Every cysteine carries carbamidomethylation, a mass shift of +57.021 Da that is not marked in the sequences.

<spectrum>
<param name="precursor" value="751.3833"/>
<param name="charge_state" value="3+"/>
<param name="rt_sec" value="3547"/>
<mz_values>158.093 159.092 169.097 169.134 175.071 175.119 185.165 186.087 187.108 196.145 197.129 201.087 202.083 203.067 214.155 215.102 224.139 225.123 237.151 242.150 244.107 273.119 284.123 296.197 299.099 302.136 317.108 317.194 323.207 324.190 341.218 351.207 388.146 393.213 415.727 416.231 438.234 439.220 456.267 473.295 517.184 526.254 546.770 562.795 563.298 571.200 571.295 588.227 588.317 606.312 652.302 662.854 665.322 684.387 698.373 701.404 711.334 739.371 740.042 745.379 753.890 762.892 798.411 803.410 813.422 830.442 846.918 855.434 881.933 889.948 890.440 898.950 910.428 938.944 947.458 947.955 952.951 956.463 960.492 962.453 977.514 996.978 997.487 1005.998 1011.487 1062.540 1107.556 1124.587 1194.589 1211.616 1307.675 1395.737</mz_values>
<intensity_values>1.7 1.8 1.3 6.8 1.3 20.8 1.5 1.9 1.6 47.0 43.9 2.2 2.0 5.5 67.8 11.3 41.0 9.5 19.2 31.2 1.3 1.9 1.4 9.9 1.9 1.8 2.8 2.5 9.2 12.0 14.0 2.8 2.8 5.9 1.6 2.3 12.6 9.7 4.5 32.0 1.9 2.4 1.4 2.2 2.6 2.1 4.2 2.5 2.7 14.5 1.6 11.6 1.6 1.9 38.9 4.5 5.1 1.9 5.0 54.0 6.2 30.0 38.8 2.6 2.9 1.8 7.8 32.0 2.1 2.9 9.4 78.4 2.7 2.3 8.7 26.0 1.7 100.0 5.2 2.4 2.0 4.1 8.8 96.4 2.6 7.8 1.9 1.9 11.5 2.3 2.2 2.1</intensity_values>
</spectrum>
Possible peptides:
* QLVDSNAEALSFFELDAARR (very high)
Molecular formula: C98H154N28O33
Mass error: +2.1 ppm
Intensity explained: 86%
Cleavages seen: 17 of 19
Protein: Soluble lytic murein transglycosylase SdpA (sdpA, A0A0H3C7P1)
Location: 93-112
Protein's organism: Caulobacter vibrioides
Precursor neutral mass: 2251.128 Da
Termini: one end was not made by the enzyme
Peak labels: 175.119 (y(1)+); 473.295 (y(4)+); 237.151 (y(4)++); 588.317 (y(5)+); 701.404 (y(6)+); 351.207 (y(6)++); 830.442 (y(7)+); 415.727 (y(7)++); 977.514 (y(8)+); 1124.587 (y(9)+); 562.795 (y(9)++); 1211.616 (y(10)+); 606.312 (y(10)++); 662.854 (y(11)++); 1395.737 (y(12)+); 698.373 (y(12)++); 762.892 (y(13)++); 798.411 (y(14)++); 855.434 (y(15)++); 898.950 (y(16)++); 956.463 (y(17)++); 1005.998 (y(18)++); 1062.540 (y(19)++); 242.150 (b(2)+); 341.218 (b(3)+); 158.093 (y(1)-NH3+); 456.267 (y(4)-NH3+); 571.295 (y(5)-NH3+); 813.422 (y(7)-NH3+); 960.492 (y(8)-NH3+); 1107.556 (y(9)-NH3+); 1194.589 (y(10)-NH3+); 1307.675 (y(11)-NH3+); 753.890 (y(13)-H2O++); 846.918 (y(15)-NH3++); 889.948 (y(16)-H2O++); 890.440 (y(16)-NH3++); 947.458 (y(17)-H2O++); 947.955 (y(17)-NH3++); 997.487 (y(18)-NH3++); 224.139 (b(2)-H2O+); 225.123 (b(2)-NH3+); 323.207 (b(3)-H2O+); 324.190 (b(3)-NH3+); 438.234 (b(4)-H2O+); 439.220 (b(4)-NH3+); 526.254 (b(5)-NH3+); 711.334 (b(7)-NH3+); 910.428 (b(9)-H2O+); 214.155 (a(2)+); 745.379 (p-H2O+++); 175.071 (int(DS-CO)); 186.087 (int(NA)); 187.108 (int(VD-CO)); 201.087 (int(AE)); 202.083 (int(SN)); 203.067 (int(DS)); 215.102 (int(VD)); 273.119 (int(SNA)); 284.123 (int(VDS-H2O)); 299.099 (int(DSN-H2O)); 302.136 (int(VDS)); 317.108 (int(DSN)); 388.146 (int(DSNA)); 563.298 (y(9)++ isotope)

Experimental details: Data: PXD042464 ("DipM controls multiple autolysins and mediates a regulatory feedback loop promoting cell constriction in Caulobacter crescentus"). The sample material stems from Caulobacter vibrioides. Conditions of this sample: strain: NA1000 derivative; material: cells; extract: anti-FLAG co-immunoprecipitation after formaldehyde crosslinking. The proteins were cleaved with trypsin. The instrument was Q Exactive Plus, and the fragmentation method was HCD.